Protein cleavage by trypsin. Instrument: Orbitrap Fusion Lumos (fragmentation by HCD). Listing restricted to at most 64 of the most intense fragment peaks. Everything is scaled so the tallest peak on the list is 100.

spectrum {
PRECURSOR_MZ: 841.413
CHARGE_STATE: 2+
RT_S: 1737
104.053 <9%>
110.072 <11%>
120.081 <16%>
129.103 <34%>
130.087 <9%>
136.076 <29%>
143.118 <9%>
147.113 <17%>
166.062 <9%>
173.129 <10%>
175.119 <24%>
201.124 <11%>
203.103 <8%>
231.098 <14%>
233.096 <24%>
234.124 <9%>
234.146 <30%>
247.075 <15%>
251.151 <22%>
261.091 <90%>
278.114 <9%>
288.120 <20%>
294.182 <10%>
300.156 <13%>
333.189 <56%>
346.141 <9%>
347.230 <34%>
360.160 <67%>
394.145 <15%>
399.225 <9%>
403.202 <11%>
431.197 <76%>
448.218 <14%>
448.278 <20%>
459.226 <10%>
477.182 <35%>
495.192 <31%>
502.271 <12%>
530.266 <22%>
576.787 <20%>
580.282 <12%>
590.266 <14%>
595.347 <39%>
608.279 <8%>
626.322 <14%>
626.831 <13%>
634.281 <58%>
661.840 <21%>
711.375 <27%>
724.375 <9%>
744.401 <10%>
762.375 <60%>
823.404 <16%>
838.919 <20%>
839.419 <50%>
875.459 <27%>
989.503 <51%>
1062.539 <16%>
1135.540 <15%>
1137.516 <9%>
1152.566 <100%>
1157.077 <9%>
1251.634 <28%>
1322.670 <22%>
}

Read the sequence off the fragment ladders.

For precursor m/z 841.413 and charge 2+: neutral mass 1680.811 Da.

For the y series, read from the C-terminus and start from water plus a proton (19.018):
y1 175.119: +156.101 = R
y3 333.189: +158.070 = a mass that would fit A + S, or G + T
y4 448.218: +115.029 = D
y(n) 634.281: +186.063 = a mass that would fit W, or A + D, or E + G
y(n) 762.375: +128.094 = K
y(n) 875.459: +113.084 = L/I
y(n) 989.503: +114.044 = N
y(n) 1152.566: +163.063 = Y
y(n) 1251.634: +99.068 = V
y(n) 1322.670: +71.036 = A
Subtract the last y ion from the whole peptide (MH+): 359.15 = a gap, left open

The b series is read from the N-terminus and starts from a proton (1.007):
b2 261.091: +260.084 = a mass that would fit E + M
b3 360.160: +99.069 = V
b4 431.197: +71.037 = A
b5 530.266: +99.069 = V

Reading, N- to C-terminus: (260.084 Da)VAVYNLK(186.063 Da)D(158.070 Da)R (unresolved stretches are given as masses). Each L may be isoleucine.

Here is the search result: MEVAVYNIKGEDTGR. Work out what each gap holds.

Gap 260.084 -> ME (260.083)
Gap 186.063 -> GE (186.064)
Gap 158.070 -> TG (158.069)
Calculated mass 1680.814 Da; observed 1680.811 Da.

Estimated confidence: firm
Fragment assignments:
104.053 Imm-M
136.076 Imm-Y
175.119 y1+
233.096 a2+
261.091 b2+
278.114 internal YN
300.156 internal EVA
333.189 y3+
360.160 b3+
399.225 internal EVAV
403.202 a4+
431.197 b4+
448.218 y4+
502.271 a5+
530.266 b5+
576.787 y10++
626.322 y11++
634.281 y6+
661.840 y12++
711.375 y13++
762.375 y7+
875.459 y8+
989.503 y9+
1135.540 y10-NH3+
1152.566 y10+
1251.634 y11+
1322.670 y12+